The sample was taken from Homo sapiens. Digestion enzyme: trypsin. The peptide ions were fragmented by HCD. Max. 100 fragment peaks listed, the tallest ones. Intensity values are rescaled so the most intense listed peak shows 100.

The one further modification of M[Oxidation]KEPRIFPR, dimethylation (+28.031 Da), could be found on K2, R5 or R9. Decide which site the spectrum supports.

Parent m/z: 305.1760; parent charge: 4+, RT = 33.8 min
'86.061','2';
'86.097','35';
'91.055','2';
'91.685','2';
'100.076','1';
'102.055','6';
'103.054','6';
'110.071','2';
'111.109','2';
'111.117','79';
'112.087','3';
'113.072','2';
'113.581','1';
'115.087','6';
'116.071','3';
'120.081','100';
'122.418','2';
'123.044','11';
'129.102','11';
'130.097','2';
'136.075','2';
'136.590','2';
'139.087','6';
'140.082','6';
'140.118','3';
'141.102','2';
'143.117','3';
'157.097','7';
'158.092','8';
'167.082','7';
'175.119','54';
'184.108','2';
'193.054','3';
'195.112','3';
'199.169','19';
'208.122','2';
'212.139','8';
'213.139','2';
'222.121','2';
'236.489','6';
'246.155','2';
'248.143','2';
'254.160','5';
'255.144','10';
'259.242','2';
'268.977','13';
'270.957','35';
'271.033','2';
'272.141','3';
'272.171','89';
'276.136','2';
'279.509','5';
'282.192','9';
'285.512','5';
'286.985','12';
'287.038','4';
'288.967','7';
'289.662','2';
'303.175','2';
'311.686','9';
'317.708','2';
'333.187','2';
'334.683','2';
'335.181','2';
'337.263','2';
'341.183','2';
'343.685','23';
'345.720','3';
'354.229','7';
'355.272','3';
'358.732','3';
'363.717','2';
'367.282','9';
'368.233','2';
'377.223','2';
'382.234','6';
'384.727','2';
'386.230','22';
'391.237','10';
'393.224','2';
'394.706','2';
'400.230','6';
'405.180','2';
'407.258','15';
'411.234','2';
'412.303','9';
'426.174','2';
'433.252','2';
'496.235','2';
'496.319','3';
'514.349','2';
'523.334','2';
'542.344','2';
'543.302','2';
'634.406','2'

The site is R5, that is, M[Oxidation]KEPR[Dimethyl]IFPR. Looking at y5(2+) at 358.732, b3 at 405.180 and y6(2+) at 407.258, the match is with R5, not with K2. Take y1 at 175.119, b5(2+) at 343.685 and b6(2+) at 400.230: this evidence fits R5 and not R9.

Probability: 0.90
Peak assignments:
86.097 → imm. L/I
102.055 → imm. E
112.087 → imm. R-17
120.081 → imm. F
136.590 → y2(2+)
158.092 → y1-17
175.119 → y1
212.139 → b2-64
248.143 → a2
254.160 → y2-18
255.144 → y2-17
272.171 → y2
276.136 → b2
282.192 → internal-PR[Dimethyl]
334.683 → b5-18(2+)
341.183 → b3-64
343.685 → b5(2+)
358.732 → y5(2+)
393.224 → internal-EPR[Dimethyl]-18
400.230 → b6(2+)
405.180 → b3
407.258 → y6(2+)
411.234 → internal-EPR[Dimethyl]
542.344 → internal-PR[Dimethyl]IF